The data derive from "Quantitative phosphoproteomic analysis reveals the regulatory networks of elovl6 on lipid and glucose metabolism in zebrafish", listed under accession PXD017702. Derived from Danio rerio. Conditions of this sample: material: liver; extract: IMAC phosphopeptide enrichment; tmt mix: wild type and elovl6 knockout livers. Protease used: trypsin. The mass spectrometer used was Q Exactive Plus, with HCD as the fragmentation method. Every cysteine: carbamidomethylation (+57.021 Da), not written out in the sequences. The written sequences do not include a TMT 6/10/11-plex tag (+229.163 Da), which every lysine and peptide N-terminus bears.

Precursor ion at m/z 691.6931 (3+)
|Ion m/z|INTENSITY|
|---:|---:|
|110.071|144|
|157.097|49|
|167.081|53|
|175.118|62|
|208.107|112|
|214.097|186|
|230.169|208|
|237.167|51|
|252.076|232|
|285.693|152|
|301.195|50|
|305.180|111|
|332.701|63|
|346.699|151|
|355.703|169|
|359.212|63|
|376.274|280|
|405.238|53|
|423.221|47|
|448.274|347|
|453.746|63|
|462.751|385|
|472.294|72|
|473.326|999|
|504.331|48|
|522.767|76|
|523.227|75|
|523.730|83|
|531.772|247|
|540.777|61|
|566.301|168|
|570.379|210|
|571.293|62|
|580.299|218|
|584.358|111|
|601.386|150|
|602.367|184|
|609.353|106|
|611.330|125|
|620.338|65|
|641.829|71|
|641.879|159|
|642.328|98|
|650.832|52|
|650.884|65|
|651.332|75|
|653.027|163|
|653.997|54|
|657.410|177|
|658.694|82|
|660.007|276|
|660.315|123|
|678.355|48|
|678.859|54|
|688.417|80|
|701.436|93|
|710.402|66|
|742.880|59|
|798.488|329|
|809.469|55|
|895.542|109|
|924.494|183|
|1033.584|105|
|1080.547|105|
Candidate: EIHTVDSS(+79.97)PPVEPK, favoured, 80%; else EIHTVDS(+79.97)SPPVEPK, outside chance, 15%
These differ only in where the modification sits.
Precursor neutral mass: 2072.057 Da
Peak identities, taking the likeliest candidate:
110.071: Imm-H
230.169: cleaved tag
237.167: y2++
305.180: b3++
346.699: b4-H2O++
355.703: b4++
359.212: b1
376.274: y1
405.238: b5++
423.221: int(PPVE)
448.274: y6++
453.746: b6-H2O++
462.751: b6++
472.294: b2
473.326: y2
522.767: y7-H2O++
531.772: y7++
540.777: b8-H3PO4++
584.358: y3-H2O
602.367: y3
609.353: b3
701.436: y4
710.402: b4
798.488: y5
809.469: b5
895.542: y6
924.494: b6
1080.547: b8-H3PO4